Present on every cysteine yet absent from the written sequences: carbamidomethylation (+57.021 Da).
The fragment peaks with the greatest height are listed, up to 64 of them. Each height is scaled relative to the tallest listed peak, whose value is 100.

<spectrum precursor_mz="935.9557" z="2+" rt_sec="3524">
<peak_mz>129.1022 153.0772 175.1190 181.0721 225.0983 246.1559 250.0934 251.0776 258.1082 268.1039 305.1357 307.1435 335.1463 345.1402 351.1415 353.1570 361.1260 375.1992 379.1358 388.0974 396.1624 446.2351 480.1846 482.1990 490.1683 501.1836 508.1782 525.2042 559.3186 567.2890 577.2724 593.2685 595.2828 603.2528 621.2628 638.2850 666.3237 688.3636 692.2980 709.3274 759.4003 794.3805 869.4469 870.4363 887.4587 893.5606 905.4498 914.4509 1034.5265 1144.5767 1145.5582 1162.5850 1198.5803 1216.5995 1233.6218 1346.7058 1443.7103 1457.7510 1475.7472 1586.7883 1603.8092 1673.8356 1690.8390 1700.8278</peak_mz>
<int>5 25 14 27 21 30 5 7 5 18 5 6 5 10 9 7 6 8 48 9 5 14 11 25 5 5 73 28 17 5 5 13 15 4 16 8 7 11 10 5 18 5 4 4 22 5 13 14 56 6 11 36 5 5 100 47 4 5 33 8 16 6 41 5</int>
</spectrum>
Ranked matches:
- (carb)-HSQEIAQFQAELAEAR (0.99)
PTMs: carbamylation on the N-terminus
Explained intensity: 77%
Bonds covered: 15 of 15
Precursor neutral mass: 1869.897 Da
Peak assignments: a1 (153.0772), y1 (175.1190), b1 (181.0721), y2 (246.1559), b2-H2O (250.0934), internal-QE (258.1082), b2 (268.1039), internal-SQE (345.1402), y3 (375.1992), b3-NH3 (379.1358), b3 (396.1624), y4 (446.2351), b4-NH3 (508.1782), b4 (525.2042), y5 (559.3186), b5-NH3 (621.2628), b5 (638.2850), y6 (688.3636), b6-NH3 (692.2980), b6 (709.3274), y7 (759.4003), y8-H2O (869.4469), y8-NH3 (870.4363), y8 (887.4587), y9 (1034.5265), y10-H2O (1144.5767), y10-NH3 (1145.5582), y10 (1162.5850), y11-NH3 (1216.5995), y11 (1233.6218), y12 (1346.7058), y13-H2O (1457.7510), y13 (1475.7472), y14-NH3 (1586.7883), y14 (1603.8092), y15 (1690.8390)

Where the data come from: Biological source: Homo sapiens. Conditions of this sample: clinical group: histologically normal; time: adult; material: CD4+ T cells; extract: basic reversed-phase peptide fractionation; method: basic reversed-phase fractionation, LTQ Orbitrap Elite; fraction: 16. Proteins were cut into peptides with trypsin. MS2 fragmentation method: HCD.